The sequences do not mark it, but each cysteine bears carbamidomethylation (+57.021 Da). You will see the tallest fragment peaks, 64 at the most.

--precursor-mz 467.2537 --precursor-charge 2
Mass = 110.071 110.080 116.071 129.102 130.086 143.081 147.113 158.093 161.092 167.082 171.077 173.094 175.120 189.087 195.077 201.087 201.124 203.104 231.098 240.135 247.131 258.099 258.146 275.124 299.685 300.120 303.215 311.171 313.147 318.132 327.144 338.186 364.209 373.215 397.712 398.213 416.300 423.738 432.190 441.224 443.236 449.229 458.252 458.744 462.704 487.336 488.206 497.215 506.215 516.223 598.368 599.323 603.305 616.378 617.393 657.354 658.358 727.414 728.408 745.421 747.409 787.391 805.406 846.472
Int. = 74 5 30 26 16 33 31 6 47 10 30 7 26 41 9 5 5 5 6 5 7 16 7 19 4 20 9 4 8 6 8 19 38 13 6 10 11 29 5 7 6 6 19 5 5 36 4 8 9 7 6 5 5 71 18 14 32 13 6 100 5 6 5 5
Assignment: STEEAIRK
Conf.: 99%
Molecular formula: C38H68N12O15
Theoretical neutral mass: 932.4927 Da
Source protein: Desmoplakin (DSP, P15924)
Protein positions: 2746-2753
Observed mass: 932.493 Da
Order taken from the database: none
Peak labels: 147.113 y1 | 303.215 y2 | 416.300 y3 | 487.336 y4 | 616.378 y5 | 745.421 y6 | 373.215 y6²⁺ | 846.472 y7 | 423.738 y7²⁺ | 189.087 b2 | 318.132 b3 | 787.391 b7 | 129.102 y1-H2O | 130.086 y1-NH3 | 598.368 y5-H2O | 299.685 y5-H2O²⁺ | 727.414 y6-H2O | 364.209 y6-H2O²⁺ | 171.077 b2-H2O | 300.120 b3-H2O | 161.092 a2 | 458.252 precursor-H2O²⁺ | 458.744 precursor-NH3²⁺ | 173.094 int. EA-CO | 201.087 int. EA | 203.104 int. TE-CO | 231.098 int. TE

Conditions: The sample was prepared from Homo sapiens. Sample details: material: skin. The proteins underwent trypsin digestion. Instrument = Orbitrap Exploris 480; fragmentation = HCD.